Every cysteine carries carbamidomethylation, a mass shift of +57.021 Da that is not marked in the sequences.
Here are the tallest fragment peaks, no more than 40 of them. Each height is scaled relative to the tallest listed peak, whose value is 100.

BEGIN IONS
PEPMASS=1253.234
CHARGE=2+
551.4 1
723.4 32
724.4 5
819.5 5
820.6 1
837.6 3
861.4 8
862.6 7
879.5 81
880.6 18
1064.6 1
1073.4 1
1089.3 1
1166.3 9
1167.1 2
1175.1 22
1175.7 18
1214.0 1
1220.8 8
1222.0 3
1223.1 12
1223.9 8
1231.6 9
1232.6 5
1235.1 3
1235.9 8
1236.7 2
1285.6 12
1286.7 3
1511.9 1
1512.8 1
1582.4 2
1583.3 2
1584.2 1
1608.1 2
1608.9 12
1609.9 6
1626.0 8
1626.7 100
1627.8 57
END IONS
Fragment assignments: y8 at 879.5 | y11 +IID at 1220.8 | b12 at 1285.6 | b14 +II at 1511.9 | b15 +D at 1626.7 | b22^2+ at 1166.3 | y8-H2O at 861.4 | b15-H2O at 1608.9 | y8 iso1 at 880.6 | b12 iso1 at 1286.7 | b14 iso1 at 1512.8 | b15 iso1 at 1627.8
Shortlist:
1. TVFIIGATNRPDIIDPALLRPGR, probability 0.90
Calculated monoisotopic mass: 2504.4227 Da
Intensity explained: 64%
Measured neutral mass: 2504.453 Da

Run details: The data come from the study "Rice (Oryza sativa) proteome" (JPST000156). This one is from Oryza sativa. Sample details: material: undifferentiated cultured cells; extract: tryptic digest; fraction: IEF fraction 5. The peptides result from digestion with trypsin. Instrument: LTQ Orbitrap. Fragment m/z values are accurate only to about 0.5.